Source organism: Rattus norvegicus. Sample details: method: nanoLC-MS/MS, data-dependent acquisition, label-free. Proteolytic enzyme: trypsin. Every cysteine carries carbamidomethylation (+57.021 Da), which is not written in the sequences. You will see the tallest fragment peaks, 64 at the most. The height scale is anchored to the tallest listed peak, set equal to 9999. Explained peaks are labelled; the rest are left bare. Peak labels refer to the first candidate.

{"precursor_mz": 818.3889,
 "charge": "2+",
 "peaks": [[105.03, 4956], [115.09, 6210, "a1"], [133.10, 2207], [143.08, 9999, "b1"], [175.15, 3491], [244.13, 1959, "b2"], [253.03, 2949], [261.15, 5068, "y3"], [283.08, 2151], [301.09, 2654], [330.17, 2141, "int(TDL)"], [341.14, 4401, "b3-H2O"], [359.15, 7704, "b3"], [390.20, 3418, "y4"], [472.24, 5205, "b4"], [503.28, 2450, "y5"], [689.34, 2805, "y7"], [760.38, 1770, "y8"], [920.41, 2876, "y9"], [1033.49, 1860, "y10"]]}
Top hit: [Carbamyl]-VTDLMLCAGELEGGK, probability 90%
Molecular formula: C67H114N18O25S2
Calculated monoisotopic mass: 1634.7644 Da
Precursor error: -0.7 ppm
Cleavages seen: 11 of 14
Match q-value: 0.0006
Neutral mass: 1634.763 Da